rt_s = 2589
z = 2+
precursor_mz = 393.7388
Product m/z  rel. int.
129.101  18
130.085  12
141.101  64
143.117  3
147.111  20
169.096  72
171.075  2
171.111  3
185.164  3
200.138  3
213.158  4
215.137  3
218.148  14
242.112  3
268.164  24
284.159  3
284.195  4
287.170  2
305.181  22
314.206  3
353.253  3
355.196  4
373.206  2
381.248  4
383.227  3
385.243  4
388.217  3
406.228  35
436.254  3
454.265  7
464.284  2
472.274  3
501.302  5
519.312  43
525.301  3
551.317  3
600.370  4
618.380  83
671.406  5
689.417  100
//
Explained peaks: 147.111 (y1) | 218.148 (y2) | 305.181 (y3) | 406.228 (y4) | 519.312 (y5) | 618.380 (y6) | 689.417 (y7) | 169.096 (b2) | 268.164 (b3) | 381.248 (b4) | 129.101 (y1-18) | 130.085 (y1-17) | 200.138 (y2-18) | 287.170 (y3-18) | 388.217 (y4-18) | 501.302 (y5-18) | 600.370 (y6-18) | 671.406 (y7-18) | 464.284 (b5-18) | 551.317 (b6-18) | 141.101 (a2) | 353.253 (a4) | 143.117 (internal AV-28) | 171.111 (internal AV) | 185.164 (internal VL-28) | 213.158 (internal VL) | 215.137 (internal LT) | 284.195 (internal AVL) | 314.206 (internal VLT) | 373.206 (internal LTSA) | 385.243 (internal AVLT)
Match: PAVLTSAK
How sure: confident, 99%
Calculated monoisotopic mass: 785.4647 Da
Error: -2.1 ppm
Explained intensity: 95%
Backbone bonds with an ion: 7 of 7
Protein match: eIF-2-alpha kinase activator GCN1 (FGENESH: predicted gene_2.539, A0A0K3C738)
Location: 331-338
Neutral mass: 785.463 Da

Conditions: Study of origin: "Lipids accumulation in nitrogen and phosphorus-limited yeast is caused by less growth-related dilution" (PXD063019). Species in the dataset: Yarrowia lipolytica and Rhodotorula toruloides. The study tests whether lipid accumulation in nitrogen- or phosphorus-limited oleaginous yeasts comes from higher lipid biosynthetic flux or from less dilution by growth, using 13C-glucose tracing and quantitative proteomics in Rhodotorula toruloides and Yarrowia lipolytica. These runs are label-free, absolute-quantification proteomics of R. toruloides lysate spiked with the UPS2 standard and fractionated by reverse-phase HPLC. Recorded for this sample: strain: IFO0880; material: cells; method: label-free data-dependent acquisition, Orbitrap Fusion Lumos. Proteins were subjected to digestion with trypsin. Spectra were acquired by HCD fragmentation.